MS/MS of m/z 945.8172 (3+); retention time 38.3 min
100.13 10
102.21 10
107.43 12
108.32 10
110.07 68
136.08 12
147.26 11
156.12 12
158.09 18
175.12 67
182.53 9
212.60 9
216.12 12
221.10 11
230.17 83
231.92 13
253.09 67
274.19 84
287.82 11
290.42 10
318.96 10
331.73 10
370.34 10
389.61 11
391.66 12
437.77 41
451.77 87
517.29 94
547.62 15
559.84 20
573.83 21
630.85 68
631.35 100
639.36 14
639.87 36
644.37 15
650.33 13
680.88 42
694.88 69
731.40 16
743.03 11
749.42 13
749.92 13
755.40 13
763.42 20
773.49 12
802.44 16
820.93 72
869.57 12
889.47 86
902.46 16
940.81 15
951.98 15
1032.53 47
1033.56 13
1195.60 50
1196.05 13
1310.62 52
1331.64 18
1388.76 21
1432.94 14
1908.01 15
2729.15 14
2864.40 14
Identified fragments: 631.35 b7 2+ M+1, 517.29 b5 2+, 451.77 b4 2+, 889.47 y8, 274.19 y2, 230.17 cleaved tag, 820.93 b10 2+, 694.88 b8 2+, 630.85 b7 2+, 110.07 immonium H, 253.09 internal-HD, 175.12 y1, 1310.62 y11, 1195.60 y10, 1032.53 y9, 1388.76 b8, 573.83 b6 2+, 763.42 b9 2+, 158.09 y1-NH3, 731.40 y6, 902.46 b11 2+, 802.44 y7, 644.37 y5, 1033.56 b5, 773.49 b3, 136.08 immonium Y
Interpretation: [TMT6plex]-GK[TMT6plex]EEMLNQHDYE[Methyl]SASLQEVR (fairly confident)
Formula: C115[13C]8H197N31[15N]2O41S
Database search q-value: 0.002
Protein: Alpha-actinin-3 (Actn3, O88990)

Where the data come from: The biological material was derived from Mus musculus. Sample details: strain: C57BL/6 background; material: tibialis anterior muscle; health: mixed: healthy and Duchenne muscular dystrophy models; time: 16 weeks of age; multiplexed genotypes: wild type, mdx, mdx52 (3 mice each); fraction: IEF fraction 66. The proteins were cleaved with trypsin. The peptide ions were fragmented by HCD; the mass spectrometer was Q Exactive.